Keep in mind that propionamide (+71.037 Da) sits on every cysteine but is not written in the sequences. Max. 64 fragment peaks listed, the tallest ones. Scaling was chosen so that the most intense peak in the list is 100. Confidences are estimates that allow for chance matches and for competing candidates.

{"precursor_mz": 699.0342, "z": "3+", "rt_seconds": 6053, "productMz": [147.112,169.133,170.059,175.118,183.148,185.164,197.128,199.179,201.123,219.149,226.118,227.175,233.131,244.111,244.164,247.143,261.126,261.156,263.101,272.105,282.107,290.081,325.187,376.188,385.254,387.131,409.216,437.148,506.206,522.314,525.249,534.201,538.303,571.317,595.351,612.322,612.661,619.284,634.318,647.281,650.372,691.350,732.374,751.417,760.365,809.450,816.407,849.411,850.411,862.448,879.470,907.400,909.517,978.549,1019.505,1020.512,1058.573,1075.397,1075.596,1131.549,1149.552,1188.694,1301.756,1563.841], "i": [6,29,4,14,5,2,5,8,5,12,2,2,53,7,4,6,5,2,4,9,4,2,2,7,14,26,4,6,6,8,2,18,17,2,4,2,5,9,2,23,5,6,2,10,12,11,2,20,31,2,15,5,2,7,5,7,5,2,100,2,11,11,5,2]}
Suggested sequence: M(ox)IPCDFLIPVQTQHPIR
Estimated probability: 0.99
Alternatives: none close
Modified residues: oxidation on M1
Calculated mass: 2094.0754 Da
Precursor error: +2.5 ppm
Intensity explained: 65%
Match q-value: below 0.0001
Source protein: Glucose-6-phosphate isomerase (GPI, P06744)
Protein positions: 401-417
Precursor neutral mass: 2094.081 Da
Order not fixed by the main ion series: M1-I2, P3-C4, D5-F6, P15-I16
Peak labels: 1075.596 [y9] | 233.131 [a2] | 387.131 [int. PCD] | 647.281 [int. PCDFL] | 534.201 [int. PCDF] | 538.303 [y9 2+] | 879.470 [y7] | 385.254 [y3] | 175.118 [y1] | 760.365 [int. PCDFLI] | 1188.694 [y10] | 751.417 [y6] | 272.105 [int. PC] | 522.314 [y4] | 199.179 [int. LI-CO] | 244.111 [int. PC-CO] | 978.549 [y8] | 437.148 [int. CDF] | 691.350 [int. PVQTQH] | 1058.573 [y9-NH3] | 1301.756 [y11] | 197.128 [b2-CH4SO] | 261.126 [b2] | 650.372 [y5] | 907.400 [b7] | 263.101 [int. DF] | 862.448 [y7-NH3] | 325.187 [int. PVQ] | 261.156 [int. FL] | 612.322 [y15 3+] | 290.081 [int. CD] | 227.175 [int. LI] | 1563.841 [y13]

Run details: Sample from Homo sapiens. Conditions of this sample: material: brain tissue, Brodmann area 39; extract: sarkosyl-insoluble fraction; clinical group: progressive supranuclear palsy. Peptides were generated by digestion with trypsin. Instrument = Q Exactive HF; fragmentation = HCD.